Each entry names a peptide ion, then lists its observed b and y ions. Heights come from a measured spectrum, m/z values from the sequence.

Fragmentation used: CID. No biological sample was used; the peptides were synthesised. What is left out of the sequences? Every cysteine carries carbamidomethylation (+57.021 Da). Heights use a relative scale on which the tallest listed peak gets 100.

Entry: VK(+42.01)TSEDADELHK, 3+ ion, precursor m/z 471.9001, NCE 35
147.113/3 y(1)
199.132/2 y(3)++
263.653/3 y(4)++
270.181/27 b(2)
284.172/5 y(2)
294.155/1 b(5)++
321.166/7 y(5)++
351.669/4 b(6)++
356.685/47 y(6)++
371.229/9 b(3)
387.187/3 b(7)++
397.256/7 y(3)
414.198/12 y(7)++
444.701/2 b(8)++
458.261/2 b(4)
478.720/2 y(8)++
509.222/1 b(9)++
522.236/14 y(9)++
526.298/10 y(4)
565.764/1 b(10)++
572.759/100 y(10)++
587.304/7 b(5)
634.294/13 b(11)++
641.325/22 y(5)
657.812/38 y(11)++
702.330/22 b(6)
712.362/9 y(6)
773.368/2 b(7)
827.389/7 y(7)
888.395/3 b(8)
956.432/4 y(8)
1017.437/2 b(9)
1043.464/1 y(9)

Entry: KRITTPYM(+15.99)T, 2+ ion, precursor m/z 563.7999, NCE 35
267.101/10 y(2)
285.203/3 b(2)
398.287/3 b(3)
430.164/2 y(3)
430.753/9 b(7)++
499.335/5 b(4)
504.271/100 b(8)++
527.217/42 y(4)
600.383/25 b(5)
628.265/8 y(5)
697.436/2 b(6)
729.312/3 y(6)
842.396/2 y(7)
860.499/34 b(7)
998.498/3 y(8)
1007.534/1 b(8)

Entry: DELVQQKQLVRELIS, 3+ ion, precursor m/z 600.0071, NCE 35
219.134/4 y(2)
245.077/4 b(2)
358.161/3 b(3)
457.229/3 b(4)
485.254/5 b(8)++
541.796/5 b(9)++
543.338/3 y(9)++
585.288/3 b(5)
591.330/4 b(10)++
617.362/3 y(5)
669.380/4 b(11)++
671.396/6 y(11)++
713.346/3 b(6)
716.430/6 y(6)
720.930/8 y(12)++
733.902/10 b(12)++
777.472/12 y(13)++
790.444/92 b(13)++
829.514/3 y(7)
846.986/100 b(14)++

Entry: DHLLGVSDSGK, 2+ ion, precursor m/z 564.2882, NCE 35
204.134/1 y(2)
253.093/63 b(2)
291.166/17 y(3)
366.177/85 b(3)
406.193/4 y(4)
462.725/3 b(9)++
479.261/42 b(4)
493.225/21 y(5)
506.775/30 y(10)++
536.283/8 b(5)
592.294/10 y(6)
635.351/17 b(6)
649.315/100 y(7)
722.383/3 b(7)
762.399/98 y(8)
837.410/15 b(8)
875.483/80 y(9)
924.442/2 b(9)

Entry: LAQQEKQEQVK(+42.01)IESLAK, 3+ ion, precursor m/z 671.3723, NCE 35
218.150/4 y(2)
313.187/8 b(3)
331.234/5 y(3)
413.725/4 b(7)++
415.753/22 y(7)++
418.266/29 y(4)
441.246/10 b(4)
465.287/22 y(8)++
478.246/11 b(8)++
529.316/13 y(9)++
542.275/52 b(9)++
547.309/50 y(5)
570.288/22 b(5)
591.809/49 b(10)++
593.838/5 y(10)++
657.867/6 y(11)++
660.393/100 y(6)
676.862/9 b(11)++
698.383/8 b(6)
721.914/44 y(12)++
733.404/29 b(12)++
786.436/41 y(13)++
797.925/19 b(13)++
826.442/13 b(7)
830.498/99 y(7)
841.441/38 b(14)++
850.465/75 y(14)++
897.983/11 b(15)++
914.494/48 y(15)++
929.567/48 y(8)
933.502/43 b(16)++
950.013/24 y(16)++
955.484/15 b(8)
1057.625/10 y(9)
1083.543/15 b(9)
1182.611/16 b(10)
1186.668/2 y(10)
1352.717/1 b(11)